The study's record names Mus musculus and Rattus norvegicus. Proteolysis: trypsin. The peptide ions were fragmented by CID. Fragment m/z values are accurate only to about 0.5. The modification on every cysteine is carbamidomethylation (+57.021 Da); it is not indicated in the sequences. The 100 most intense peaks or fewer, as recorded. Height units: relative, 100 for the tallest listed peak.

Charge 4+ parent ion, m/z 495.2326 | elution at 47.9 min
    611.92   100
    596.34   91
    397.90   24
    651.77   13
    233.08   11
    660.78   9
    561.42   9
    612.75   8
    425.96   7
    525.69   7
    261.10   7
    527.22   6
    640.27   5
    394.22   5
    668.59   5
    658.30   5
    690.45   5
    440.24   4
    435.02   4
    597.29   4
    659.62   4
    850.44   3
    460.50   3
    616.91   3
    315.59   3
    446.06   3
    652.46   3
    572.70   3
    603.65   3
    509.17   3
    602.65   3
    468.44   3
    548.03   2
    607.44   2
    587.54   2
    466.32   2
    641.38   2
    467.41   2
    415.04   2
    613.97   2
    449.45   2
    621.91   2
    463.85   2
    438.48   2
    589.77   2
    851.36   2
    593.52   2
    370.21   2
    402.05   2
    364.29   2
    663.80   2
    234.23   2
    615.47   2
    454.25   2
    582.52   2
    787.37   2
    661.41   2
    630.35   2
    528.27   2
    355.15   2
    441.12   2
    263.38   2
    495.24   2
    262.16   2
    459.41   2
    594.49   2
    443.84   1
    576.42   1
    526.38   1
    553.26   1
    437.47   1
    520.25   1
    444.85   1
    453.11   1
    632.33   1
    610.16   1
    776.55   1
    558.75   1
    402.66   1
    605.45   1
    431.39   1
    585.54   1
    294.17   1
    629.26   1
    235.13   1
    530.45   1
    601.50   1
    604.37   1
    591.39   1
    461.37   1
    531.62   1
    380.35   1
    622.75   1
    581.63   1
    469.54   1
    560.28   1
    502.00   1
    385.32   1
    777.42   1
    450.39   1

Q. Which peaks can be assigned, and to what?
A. y10++ 596.34, y10+++ 397.90, y11++ 660.78, b4 527.22, b5 658.30, y11-H2O++ 651.77, b4-H2O 509.17, b5-H2O 640.27, b4 M+1 528.27, b5-H2O M+1 641.38

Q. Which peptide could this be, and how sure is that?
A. VYYTMEPEHPVGNWQK (99%)

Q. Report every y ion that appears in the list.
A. y10 and y11.